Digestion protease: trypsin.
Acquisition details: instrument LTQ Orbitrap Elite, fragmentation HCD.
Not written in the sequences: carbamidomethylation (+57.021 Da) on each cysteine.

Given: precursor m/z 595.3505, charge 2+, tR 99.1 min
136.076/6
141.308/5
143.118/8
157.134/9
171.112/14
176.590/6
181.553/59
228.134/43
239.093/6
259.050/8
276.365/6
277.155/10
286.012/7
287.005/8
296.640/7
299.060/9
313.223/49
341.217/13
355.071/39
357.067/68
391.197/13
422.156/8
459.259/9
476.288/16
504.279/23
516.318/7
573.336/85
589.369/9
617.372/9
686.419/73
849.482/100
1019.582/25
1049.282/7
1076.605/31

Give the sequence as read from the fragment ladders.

Precursor at m/z 595.3505 and 2+, hence neutral mass 1188.686 Da.

The y ions, taken from the C-terminus, build up from water plus a proton (19.018):
y? 516.318: +497.300 = a gap that this step does not resolve
y? 573.336: +57.018 = G
y? 686.419: +113.083 = L/I
y? 849.482: +163.063 = Y
y? 1019.582: +170.100 = possibly A + V, or G + L/I (order not shown)
y? 1076.605: +57.023 = G
Taking the last y ion from MH+ leaves 113.09 = L/I

The b-ion series, read from the N-terminus, with a start of 1.007 (one proton):
b2 171.112: +170.105 = possibly A + V, or G + L/I (order not shown)
b3 228.134: +57.022 = G
b4 341.217: +113.083 = L/I
b5 504.279: +163.062 = Y
b6 617.372: +113.093 = L/I

That gives LGGLYLG(497.300 Da); these steps do not settle the rest. Mass does not tell L from I, so L stands for either.

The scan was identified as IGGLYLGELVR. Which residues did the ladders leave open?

ELVR weighs 497.296, for the gap of 497.300.
Its calculated mass is 1188.687 Da, and the precursor gives 1188.686.

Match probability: 0.99
Fragment ions:
mz,ion
136.076,Y immonium
143.118,a2
171.112,b2
228.134,b3
277.155,int(LY)
313.223,a4
341.217,b4
391.197,int(GGLY)
476.288,a5
504.279,b5
516.318,y4
573.336,y5
589.369,a6
617.372,b6
686.419,y6
849.482,y7
1019.582,y9
1076.605,y10